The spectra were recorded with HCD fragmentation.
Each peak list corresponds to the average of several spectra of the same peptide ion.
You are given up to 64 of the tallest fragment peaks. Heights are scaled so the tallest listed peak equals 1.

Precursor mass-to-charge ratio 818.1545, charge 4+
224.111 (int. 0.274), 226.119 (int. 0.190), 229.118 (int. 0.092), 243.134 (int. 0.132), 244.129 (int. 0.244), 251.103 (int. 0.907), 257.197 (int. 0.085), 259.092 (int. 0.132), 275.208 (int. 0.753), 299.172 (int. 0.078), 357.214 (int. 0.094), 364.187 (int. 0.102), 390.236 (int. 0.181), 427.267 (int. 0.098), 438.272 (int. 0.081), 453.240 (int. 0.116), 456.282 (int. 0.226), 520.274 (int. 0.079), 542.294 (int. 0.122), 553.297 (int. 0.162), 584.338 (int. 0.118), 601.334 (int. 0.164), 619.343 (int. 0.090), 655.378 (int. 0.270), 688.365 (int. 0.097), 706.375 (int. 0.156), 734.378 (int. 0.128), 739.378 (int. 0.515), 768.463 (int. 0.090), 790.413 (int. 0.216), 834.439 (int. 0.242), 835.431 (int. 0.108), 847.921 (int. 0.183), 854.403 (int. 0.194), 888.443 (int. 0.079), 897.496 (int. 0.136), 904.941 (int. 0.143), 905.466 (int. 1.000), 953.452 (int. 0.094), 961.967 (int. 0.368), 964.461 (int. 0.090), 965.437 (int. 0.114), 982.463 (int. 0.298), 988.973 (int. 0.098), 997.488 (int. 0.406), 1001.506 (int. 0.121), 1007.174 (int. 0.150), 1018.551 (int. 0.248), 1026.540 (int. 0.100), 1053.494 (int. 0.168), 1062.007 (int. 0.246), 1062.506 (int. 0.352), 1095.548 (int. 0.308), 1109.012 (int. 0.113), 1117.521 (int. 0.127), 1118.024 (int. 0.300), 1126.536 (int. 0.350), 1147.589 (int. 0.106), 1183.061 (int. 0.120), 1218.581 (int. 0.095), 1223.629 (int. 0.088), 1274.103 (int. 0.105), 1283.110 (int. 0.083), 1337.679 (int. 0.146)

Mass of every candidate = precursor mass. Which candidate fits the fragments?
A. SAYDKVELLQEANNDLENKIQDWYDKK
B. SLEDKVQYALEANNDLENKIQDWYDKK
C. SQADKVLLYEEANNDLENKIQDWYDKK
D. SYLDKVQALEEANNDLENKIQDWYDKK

Choice D (SYLDKVQALEEANNDLENKIQDWYDKK).

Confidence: confident
Peak identities: 229.12 internal-LD, 243.13 internal-LE, 244.13 internal-DK, 251.10 b2, 257.20 y2-H2O, 259.09 internal-EE, 275.21 y2, 299.17 internal-VQA, 357.21 internal-LDK, 364.19 b3, 390.24 y3, 427.27 internal-KVQA, 453.24 b8 2+, 456.28 internal-LDKV, 520.27 internal-YLDK, 553.30 y4, 688.37 b6-H2O, 706.38 b6, 739.38 y5, 790.41 y12 2+, 834.44 b7, 835.43 b7 M+1, 847.92 y13 2+, 854.40 y6, 888.44 y22 3+, 904.94 y14 2+, 905.47 b8, 953.45 y15-NH3 2+, 961.97 y15 2+, 964.46 y7-H2O, 965.44 y7-NH3, 982.46 y7, 988.97 y16-NH3 2+, 997.49 y16 2+, 1007.17 y25 3+, 1018.55 b9, 1053.49 y17-NH3 2+, 1062.01 y17 2+, 1062.51 y17 2+ M+1, 1095.55 y8, 1117.52 y18-H2O 2+, 1118.02 y18-NH3 2+, 1126.54 y18 2+, 1147.59 b10, 1183.06 y19 2+, 1218.58 y20 2+, 1223.63 y9, 1274.10 y21-NH3 2+, 1337.68 y10